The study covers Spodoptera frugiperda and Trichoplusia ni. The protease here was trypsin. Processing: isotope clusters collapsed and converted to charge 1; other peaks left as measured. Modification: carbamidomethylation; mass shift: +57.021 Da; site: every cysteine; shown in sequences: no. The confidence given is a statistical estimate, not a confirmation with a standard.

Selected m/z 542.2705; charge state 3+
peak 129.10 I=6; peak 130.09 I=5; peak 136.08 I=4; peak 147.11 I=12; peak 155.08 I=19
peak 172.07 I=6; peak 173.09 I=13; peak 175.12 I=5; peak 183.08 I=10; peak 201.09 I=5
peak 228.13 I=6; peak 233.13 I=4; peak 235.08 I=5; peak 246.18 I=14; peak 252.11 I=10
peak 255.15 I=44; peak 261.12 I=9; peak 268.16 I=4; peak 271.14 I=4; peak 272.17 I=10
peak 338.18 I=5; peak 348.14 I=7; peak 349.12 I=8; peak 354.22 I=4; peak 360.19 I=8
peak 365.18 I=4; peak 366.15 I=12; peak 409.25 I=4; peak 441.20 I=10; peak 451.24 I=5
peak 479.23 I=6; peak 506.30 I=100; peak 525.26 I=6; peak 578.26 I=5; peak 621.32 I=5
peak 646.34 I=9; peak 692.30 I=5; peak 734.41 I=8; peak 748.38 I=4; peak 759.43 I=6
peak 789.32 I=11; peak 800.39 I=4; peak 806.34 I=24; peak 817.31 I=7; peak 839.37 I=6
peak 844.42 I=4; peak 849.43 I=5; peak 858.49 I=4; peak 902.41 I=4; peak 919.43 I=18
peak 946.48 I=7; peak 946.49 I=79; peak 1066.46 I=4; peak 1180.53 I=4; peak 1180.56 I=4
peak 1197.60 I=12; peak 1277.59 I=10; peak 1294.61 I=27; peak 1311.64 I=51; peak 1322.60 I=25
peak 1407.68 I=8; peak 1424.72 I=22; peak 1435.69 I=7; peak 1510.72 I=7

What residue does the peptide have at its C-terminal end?
That is lysine (K).

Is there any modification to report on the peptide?
The answer is no.

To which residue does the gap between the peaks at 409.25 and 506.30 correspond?
The peaks are 97.05 apart, matching proline (P) with residue mass 97.05.

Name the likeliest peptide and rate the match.
- EALNNHPDLDPYVK, 99%

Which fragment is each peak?
ion	m/z
y4	506.30
y8	946.49
y11	1311.64
y11-17	1294.61
y12	1424.72
y2	246.18
a2	173.09
y1	147.11
y10	1197.60
int NNH	366.15
int NH	252.11
int PDLD	441.20
b2-18	183.08
int PY	261.12
int PYV	360.19
y6	734.41
y12-17	1407.68
y1-18	129.10
int LNNH	479.23
int LN	228.13
y5	621.32
b2	201.09
y7	849.43
y1-17	130.09
y3	409.25
y13^2+	748.38
immonium Y	136.08
y10-17	1180.56
int PY-28	233.13

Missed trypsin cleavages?
Zero.

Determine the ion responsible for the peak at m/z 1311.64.
m/z 1311.64 is assigned as y11, that is, the last 11 residues (NNHPDLDPYVK), charge 1+.

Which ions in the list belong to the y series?
y1, y2, y3, y4, y5, y6, y7, y8, y10, y11, y12 and y13.

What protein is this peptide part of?
Biogenesis of lysosome-related organelles complex 1 subunit 7 (LOC118265805, A0A9R0EHY4, Spodoptera frugiperda), residues 72 to 85 (not unique: other genes encoding it, 3).